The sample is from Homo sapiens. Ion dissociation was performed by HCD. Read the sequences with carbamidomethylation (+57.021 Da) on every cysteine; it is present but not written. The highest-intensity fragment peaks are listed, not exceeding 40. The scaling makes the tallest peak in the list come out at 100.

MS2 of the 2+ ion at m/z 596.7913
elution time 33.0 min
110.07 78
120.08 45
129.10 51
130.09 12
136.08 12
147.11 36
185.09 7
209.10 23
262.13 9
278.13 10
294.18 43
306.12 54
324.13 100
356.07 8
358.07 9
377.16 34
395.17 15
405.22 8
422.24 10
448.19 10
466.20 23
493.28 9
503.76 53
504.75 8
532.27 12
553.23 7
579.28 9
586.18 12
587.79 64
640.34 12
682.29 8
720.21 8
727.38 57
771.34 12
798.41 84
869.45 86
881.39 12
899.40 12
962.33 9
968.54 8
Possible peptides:
- EGHAASFAQFK - very strong
Elemental formula: C54H77N15O16; Error: +0.6 ppm; Matched intensity: 89%; Backbone bonds with an ion: 10 of 10; Protein match: Clathrin heavy chain 1 (CLTC, Q00610); Species: Homo sapiens; Order not shown by the fragments: none
Labelled peaks: 110.07 = H immonium | 120.08 = F immonium | 129.10 = y1-18 | 130.09 = y1-17 | 147.11 = y1 | 209.10 = int(HA) | 294.18 = y2 | 306.12 = b3-18 | 324.13 = b3 | 377.16 = b4-18 | 395.17 = b4 | 405.22 = y3-17 | 422.24 = y3 | 448.19 = b5-18 | 466.20 = b5 | 493.28 = y4 | 503.76 = y9^2 | 532.27 = y10^2 | 587.79 = p-18^2 | 640.34 = y5 | 682.29 = b7-18 | 727.38 = y6 | 771.34 = b8 | 798.41 = y7 | 869.45 = y8 | 881.39 = b9-18 | 899.40 = b9